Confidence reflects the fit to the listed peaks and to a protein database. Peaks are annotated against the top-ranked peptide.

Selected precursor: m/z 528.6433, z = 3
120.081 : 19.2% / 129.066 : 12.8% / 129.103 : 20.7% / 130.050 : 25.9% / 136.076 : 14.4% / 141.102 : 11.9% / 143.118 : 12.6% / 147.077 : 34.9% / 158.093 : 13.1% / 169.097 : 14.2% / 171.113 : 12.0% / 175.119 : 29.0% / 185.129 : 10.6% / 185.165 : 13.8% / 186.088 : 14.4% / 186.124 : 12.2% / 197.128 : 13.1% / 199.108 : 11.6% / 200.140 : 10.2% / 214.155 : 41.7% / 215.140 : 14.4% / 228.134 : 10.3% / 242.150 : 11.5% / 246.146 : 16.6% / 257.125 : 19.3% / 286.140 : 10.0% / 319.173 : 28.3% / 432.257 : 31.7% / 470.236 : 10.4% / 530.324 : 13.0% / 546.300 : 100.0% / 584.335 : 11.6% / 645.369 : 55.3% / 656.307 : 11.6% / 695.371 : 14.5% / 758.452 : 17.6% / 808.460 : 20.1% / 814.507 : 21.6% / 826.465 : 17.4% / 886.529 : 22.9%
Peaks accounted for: 143.118 = internal LG-CO, 158.093 = y1-NH3, 171.113 = internal LG, 175.119 = y1, 186.124 = internal GK, 200.140 = internal NL-CO, 215.140 = a2, 228.134 = internal NL, 286.140 = internal DGL, 319.173 = y3, 432.257 = y4, 546.300 = y5, 645.369 = y6, 695.371 = b7-H2O, 758.452 = y7, 808.460 = b8-H2O, 826.465 = b8
Candidate: ELGKDGLILVNLSGR 0.90
Molecular formula: C69H122N20O22
Calculated monoisotopic mass: 1582.9043 Da
Precursor mass error: +2.4 ppm
Explained intensity: 51%
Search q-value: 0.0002
Source protein: Tryptophan synthase beta chain (trpB, A0ABY6I3M5)
Protein positions: 377-391
Neutral mass: 1582.908 Da
Residues the ladder does not order: E1-I8, S13-G14

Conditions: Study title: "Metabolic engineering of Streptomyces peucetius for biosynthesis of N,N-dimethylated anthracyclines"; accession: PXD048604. Organism of origin: Streptomyces peucetius subsp. caesius. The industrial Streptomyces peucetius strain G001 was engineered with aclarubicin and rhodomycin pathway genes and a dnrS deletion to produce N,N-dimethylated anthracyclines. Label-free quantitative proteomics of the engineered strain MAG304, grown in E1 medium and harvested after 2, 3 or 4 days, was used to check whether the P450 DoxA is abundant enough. The proteins had been digested by trypsin. Spectra were acquired by HCD fragmentation; the instrument was Q Exactive HF.